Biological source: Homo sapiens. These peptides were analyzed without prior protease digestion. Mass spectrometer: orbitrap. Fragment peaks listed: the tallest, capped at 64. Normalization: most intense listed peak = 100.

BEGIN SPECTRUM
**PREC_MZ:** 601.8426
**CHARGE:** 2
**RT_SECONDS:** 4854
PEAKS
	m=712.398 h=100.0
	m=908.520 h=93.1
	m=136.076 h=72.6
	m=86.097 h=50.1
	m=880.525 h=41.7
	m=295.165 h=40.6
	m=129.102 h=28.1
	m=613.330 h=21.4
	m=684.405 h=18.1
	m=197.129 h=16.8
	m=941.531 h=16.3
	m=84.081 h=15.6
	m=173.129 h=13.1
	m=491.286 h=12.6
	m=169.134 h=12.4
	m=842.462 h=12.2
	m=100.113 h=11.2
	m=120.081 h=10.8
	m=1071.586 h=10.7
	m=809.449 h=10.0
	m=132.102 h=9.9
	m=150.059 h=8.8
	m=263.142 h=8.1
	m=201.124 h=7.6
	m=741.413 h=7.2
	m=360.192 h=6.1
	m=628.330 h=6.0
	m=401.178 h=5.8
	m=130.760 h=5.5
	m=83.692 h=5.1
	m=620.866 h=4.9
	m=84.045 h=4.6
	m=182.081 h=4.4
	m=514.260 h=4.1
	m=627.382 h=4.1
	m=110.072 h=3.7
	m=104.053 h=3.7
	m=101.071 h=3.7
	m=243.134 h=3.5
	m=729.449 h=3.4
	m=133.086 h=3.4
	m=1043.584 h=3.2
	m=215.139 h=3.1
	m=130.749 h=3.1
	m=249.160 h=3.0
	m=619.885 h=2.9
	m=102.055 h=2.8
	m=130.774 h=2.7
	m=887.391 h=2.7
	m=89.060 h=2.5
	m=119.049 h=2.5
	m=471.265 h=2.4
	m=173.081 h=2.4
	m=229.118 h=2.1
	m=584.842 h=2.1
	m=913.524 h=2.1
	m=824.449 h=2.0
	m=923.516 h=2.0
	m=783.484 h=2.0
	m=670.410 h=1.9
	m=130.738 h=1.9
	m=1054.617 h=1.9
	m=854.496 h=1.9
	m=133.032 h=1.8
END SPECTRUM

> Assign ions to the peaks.
132.102 y(1) +L | 295.165 y(2) +Y | 491.286 y(4) +PV | 401.178 b(3) +RED | 514.260 b(4) +I | 613.330 b(5) +V | 712.398 b(6) +V | 809.449 b(7) +P | 908.520 b(8) +V | 1071.586 b(9) +Y | 684.405 a(6) | 880.525 a(8) | 1043.584 a(9) | 169.134 internal VP-CO | 197.129 internal VP | 201.124 internal DI-CO | 229.118 internal DI | 360.192 internal PVY | 84.045 immonium E-H2O | 86.097 immonium L/I | 102.055 immonium E | 136.076 immonium Y

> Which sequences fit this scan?
REDIVVPVYL
Match confidence: secure
Next best: none

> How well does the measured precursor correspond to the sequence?
That is an error of 0.0 ppm, since the calculated m/z is 601.8426.

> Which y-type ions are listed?
y1, y2 and y4.

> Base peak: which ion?
At m/z 712.398 the ion is b(6), which denotes the first 6 residues (REDIVV), charge 1+.

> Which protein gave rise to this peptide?
Ubiquitin carboxyl-terminal hydrolase 11 (USP11, P51784), residues 585 to 594.